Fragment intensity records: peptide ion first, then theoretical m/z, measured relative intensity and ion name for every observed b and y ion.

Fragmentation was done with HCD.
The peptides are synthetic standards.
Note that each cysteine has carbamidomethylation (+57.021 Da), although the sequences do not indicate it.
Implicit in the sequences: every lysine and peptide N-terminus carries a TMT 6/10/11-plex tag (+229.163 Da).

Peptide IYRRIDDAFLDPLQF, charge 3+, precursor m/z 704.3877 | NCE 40
166.086	180	y1
294.145	50	y2
343.254	70	b1
523.819	320	b6 2+
581.333	370	b7 2+
616.851	110	b8 2+
690.385	270	b9 2+
746.927	150	b10 2+
804.441	999	b11 2+
852.967	50	b12 2+
909.509	30	b13 2+

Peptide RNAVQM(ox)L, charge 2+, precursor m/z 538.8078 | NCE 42
132.102	140	y1
279.137	60	y2
335.714	230	b4 2+
399.743	999	b5 2+
473.261	60	b6 2+
500.314	40	b2
571.351	120	b3
670.420	270	b4
798.478	190	b5

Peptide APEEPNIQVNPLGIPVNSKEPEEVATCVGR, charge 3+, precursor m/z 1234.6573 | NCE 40
175.119	100	y1
232.140	60	y2
301.207	549	b1
331.209	50	y3
398.260	40	b2
527.303	330	b3
592.287	90	y5
656.345	999	b4
663.324	140	y6
753.398	40	b5
762.393	200	y7
802.419	30	y12 2+
845.935	40	y13 2+
867.441	719	b6
891.435	180	y8
902.957	70	y14 2+
980.525	390	b7
1001.017	350	y16 2+
1020.478	30	y9
1086.070	40	y18 2+
1108.584	370	b8
1117.531	609	y10
1142.612	30	y19 2+
1191.138	60	y20 2+
1207.652	150	b9
1246.573	120	y11
1321.695	250	b10
1588.853	40	b13
1603.831	40	y12
1690.863	50	y13
1701.937	20	b14
1804.906	50	y14
1903.974	20	y15

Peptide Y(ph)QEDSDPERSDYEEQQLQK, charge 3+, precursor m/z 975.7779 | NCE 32
376.276	60	y1
473.200	20	b1
504.334	40	y2
601.258	20	b2
617.418	20	y3
715.295	30	b9 2+
745.477	30	y4
816.325	100	b11 2+
826.926	30	y11 2+
845.328	120	b4
873.536	20	y5
939.973	999	y13 2+
962.378	40	b13 2+
1026.899	30	b14 2+
1041.003	110	y15 2+
1047.387	410	b6
1090.928	20	b15 2+
1154.958	10	b16 2+
1275.529	20	b18 2+
1294.684	50	y8

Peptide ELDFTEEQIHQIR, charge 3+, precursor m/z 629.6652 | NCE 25
175.119	190	y1
277.164	360	y4 2+
288.203	170	y2
333.706	160	y5 2+
359.213	30	b1
397.735	90	y6 2+
416.262	390	y3
462.257	230	y7 2+
472.297	40	b2
526.778	110	y8 2+
553.320	999	y4
577.302	100	y9 2+
587.324	420	b3
650.836	160	y10 2+
666.405	460	y5
708.349	10	y11 2+
734.392	430	b4
736.367	260	b10 2+
764.891	40	y12 2+
794.463	340	y6
800.396	260	b11 2+
835.440	380	b5
856.938	170	b12 2+
923.506	260	y7
964.482	480	b6
1052.548	140	y8
1093.525	250	b7
1153.596	30	y9
1221.584	250	b8
1334.668	140	b9

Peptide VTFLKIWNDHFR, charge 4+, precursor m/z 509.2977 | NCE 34
175.119	30	y1
230.127	60	y3 2+
287.640	30	y4 2+
322.187	70	y2
329.239	30	b1
344.662	20	y5 2+
430.286	70	b2
437.701	50	y6 2+
459.246	150	y3
494.243	20	y7 2+
524.352	999	b5 2+
574.273	100	y4
577.355	190	b3
580.894	490	b6 2+
672.872	50	y8 2+
673.934	30	b7 2+
688.316	200	y5
690.439	10	b4
729.414	10	y9 2+
730.955	20	b8 2+
788.469	40	b9 2+
874.395	100	y6
987.480	20	y7

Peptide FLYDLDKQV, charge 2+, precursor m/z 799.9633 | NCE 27
377.239	400	b1
490.323	320	b2
603.403	999	y3
653.386	190	b3
677.395	270	b7 2+
718.430	100	y4
741.424	519	b8 2+
768.413	659	b4
831.514	629	y5
881.497	80	b5
946.541	190	y6
996.524	619	b6
1109.604	210	y7
1222.688	220	y8

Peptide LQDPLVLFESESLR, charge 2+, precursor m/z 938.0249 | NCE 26
175.119	60	y1
288.203	10	y2
343.254	140	b1
375.235	70	y3
471.313	80	b2
586.340	999	b3
591.310	100	y5
720.352	10	y6
796.477	30	b5
867.421	30	y7
895.545	80	b6
980.505	60	y8
1008.629	50	b7
1079.573	20	y9
1284.740	50	b9
1289.710	589	y11
1404.737	50	y12
1532.796	60	y13
1700.931	10	b13

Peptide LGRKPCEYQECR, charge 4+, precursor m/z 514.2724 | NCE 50
175.119	959	y1
278.692	190	b3 2+
305.216	20	b4 3+
335.150	999	y2
337.567	20	b5 3+
343.254	430	b1
390.911	40	b6 3+
400.276	280	b2
433.925	180	b7 3+
464.192	240	y3
505.847	90	b5 2+
530.966	40	b9 3+
556.377	480	b3
585.863	20	b6 2+
592.251	250	y4
650.384	70	b7 2+
731.916	20	b8 2+
755.314	310	y5
884.357	130	y6
1044.387	160	y7
1141.440	360	y8

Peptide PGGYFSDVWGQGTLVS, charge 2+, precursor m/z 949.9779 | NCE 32
205.118	30	y2
384.244	10	b2
441.266	20	b3
604.329	90	y6
661.352	10	y7
751.398	110	b5
838.430	60	b6
953.457	500	b7
1052.525	999	b8
1238.604	400	b9
1295.626	170	y12
1423.684	70	b11
1480.706	10	b12
1581.754	20	b13

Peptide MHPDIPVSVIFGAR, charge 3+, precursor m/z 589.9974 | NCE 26
175.119	20	y1
249.638	10	b2 2+
303.178	50	y3
355.678	999	b4 2+
361.211	30	b1
412.220	739	b5 2+
450.246	150	y4
460.747	280	b6 2+
473.279	729	y9 2+
498.270	340	b2
510.281	180	b7 2+
529.821	70	y10 2+
553.797	70	b8 2+
563.330	210	y5
595.322	10	b3
603.331	40	b9 2+
635.861	100	y12 2+
659.873	30	b10 2+
662.398	110	y6
710.349	230	b4
733.407	10	b11 2+
749.430	519	y7
823.433	519	b5
848.499	180	y8
945.552	809	y9
1058.636	50	y10
1173.663	10	y11